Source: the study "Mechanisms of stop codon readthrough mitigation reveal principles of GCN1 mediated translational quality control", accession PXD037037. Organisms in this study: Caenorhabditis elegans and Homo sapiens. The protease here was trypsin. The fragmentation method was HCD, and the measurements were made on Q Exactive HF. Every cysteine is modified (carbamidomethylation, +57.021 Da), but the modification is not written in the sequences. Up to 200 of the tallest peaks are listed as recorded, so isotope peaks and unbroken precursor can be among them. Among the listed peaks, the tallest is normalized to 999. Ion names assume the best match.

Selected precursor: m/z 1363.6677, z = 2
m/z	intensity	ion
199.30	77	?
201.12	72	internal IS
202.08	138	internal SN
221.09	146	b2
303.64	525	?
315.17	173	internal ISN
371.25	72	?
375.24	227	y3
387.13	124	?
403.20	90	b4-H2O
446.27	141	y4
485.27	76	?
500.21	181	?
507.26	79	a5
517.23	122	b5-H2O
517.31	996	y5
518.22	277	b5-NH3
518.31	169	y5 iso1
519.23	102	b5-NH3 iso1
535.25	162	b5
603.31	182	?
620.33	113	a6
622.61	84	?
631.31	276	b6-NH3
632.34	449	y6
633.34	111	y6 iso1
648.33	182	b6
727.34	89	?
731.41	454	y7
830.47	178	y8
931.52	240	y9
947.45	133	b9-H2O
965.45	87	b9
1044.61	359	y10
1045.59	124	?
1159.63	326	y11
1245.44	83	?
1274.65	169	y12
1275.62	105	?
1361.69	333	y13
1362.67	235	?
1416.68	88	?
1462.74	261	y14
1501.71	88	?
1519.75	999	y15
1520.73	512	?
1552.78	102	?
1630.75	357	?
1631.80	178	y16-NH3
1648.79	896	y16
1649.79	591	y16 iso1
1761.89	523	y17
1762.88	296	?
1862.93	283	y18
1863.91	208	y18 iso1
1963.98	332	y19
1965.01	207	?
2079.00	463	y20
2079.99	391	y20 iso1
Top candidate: YGISNIDTTIEGTSDDLTVVDAASLR (99%)
Modified residues: none | Precursor error: -3.1 ppm | Intensity explained: 76% | Cleavages seen: 20 of 25 | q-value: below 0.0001 | Organism: Homo sapiens | Order taken from the database: Y1-G2, I3-N5, S24-R26